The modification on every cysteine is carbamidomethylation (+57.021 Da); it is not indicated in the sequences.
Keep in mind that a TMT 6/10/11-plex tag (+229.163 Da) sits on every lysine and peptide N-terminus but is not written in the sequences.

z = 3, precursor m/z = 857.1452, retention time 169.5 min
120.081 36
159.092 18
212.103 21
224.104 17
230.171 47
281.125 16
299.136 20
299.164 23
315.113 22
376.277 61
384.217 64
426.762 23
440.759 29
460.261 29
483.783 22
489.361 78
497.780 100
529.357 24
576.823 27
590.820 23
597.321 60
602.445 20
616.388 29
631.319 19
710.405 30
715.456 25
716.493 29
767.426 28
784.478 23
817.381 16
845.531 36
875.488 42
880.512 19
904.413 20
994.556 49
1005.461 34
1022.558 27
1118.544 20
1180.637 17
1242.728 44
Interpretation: TEHLGLNWFPNSVENILK (confident, 99%)
Mods: only the fixed ones | Chemical formula: C113[13C]8H187N27[15N]2O32 | Precursor error: +1.2 ppm | Explained intensity: 70% | Bond coverage: 13 of 17 | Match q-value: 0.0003 | From protein: Proteasome activator complex subunit 4 (PSME4, Q14997) | Stretches of unproven order: T1-E2, P10-V13
Peak labels: b7++ 497.780, y2 489.361, b5++ 384.217, y1 376.277, b3 597.321, b7 994.556, tag ion 230.171, y9 1242.728, immonium F 120.081, y5 845.531, b4 710.405, b2 460.261, y4 716.493, b6++ 440.759, b5 767.426, b8++ 590.820, b3++ 299.164, internal PN 212.103, internal PNS 299.136, y3 602.445, b6 880.512, immonium W 159.092, b8 1180.637, internal PNS-H2O 281.125

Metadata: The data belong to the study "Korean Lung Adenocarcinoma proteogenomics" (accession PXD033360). Organism(s): Homo sapiens. Sample conditions: material: lung tissue; clinical group: never-smoker lung adenocarcinoma without EGFR or ALK alteration; extract: tryptic peptides, high-pH reversed-phase fraction, global proteome; fraction: 15. Protease used: trypsin. For these measurements the instrument was Q Exactive and fragmentation was done by HCD.